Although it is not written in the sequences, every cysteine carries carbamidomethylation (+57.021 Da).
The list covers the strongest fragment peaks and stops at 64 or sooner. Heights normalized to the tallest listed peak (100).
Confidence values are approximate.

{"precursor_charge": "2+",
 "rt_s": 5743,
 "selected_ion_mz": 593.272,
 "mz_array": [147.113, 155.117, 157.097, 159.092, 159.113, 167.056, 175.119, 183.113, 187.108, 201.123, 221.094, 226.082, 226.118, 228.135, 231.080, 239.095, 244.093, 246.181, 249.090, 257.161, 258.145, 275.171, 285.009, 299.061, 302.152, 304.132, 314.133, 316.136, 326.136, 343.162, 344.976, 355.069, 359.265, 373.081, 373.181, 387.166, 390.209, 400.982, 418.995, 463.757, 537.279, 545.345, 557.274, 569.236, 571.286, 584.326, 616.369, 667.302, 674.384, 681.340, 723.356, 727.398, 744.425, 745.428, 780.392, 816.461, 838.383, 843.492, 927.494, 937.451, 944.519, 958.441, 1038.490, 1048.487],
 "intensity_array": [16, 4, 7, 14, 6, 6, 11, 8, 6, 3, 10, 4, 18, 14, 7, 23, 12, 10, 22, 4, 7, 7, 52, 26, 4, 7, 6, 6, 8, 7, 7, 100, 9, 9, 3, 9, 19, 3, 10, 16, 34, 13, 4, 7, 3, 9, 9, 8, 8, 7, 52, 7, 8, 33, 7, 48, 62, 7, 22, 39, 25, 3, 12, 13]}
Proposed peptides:
1) M(ox)TVDWFSQR - 99%
Modified residues: oxidation on M1
Elemental formula: C52H76N14O16S
Calculated mass: 1184.5284 Da
Share of listed intensity explained: 30%
Bond coverage: 7 of 8
From protein: Probable UDP-glucose 4-epimerase (Bd1678, Q6MMF5)
Residues: 306-314
Neutral mass: 1184.529 Da
Assigned peaks:
y1 +R	175.119
y3 +SQ	390.209
y4 +F	537.279
y5 +W	723.356
y6 +D	838.383
y7 +V	937.451
y8 +T	1038.490
b2 +M(ox)T	249.090
y3-NH3	373.181
b2-H2O	231.080
a2	221.094
imm. W	159.092
Another precursor seems to contribute: QDVVQDLIQK/2 at m/z 593.33, with y1 147.113, b2 244.093, y2 275.171, b3 343.162, y5 616.369, y6 744.425, y7 843.492

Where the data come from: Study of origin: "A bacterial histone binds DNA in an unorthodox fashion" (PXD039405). Recorded for this sample: organism: Bdellovibrio bacteriovorus; material: cells; extract: whole cell extract; method: Q Exactive, HCD, 120 min gradient. Proteins were subjected to digestion with trypsin. MS/MS fragmentation: HCD.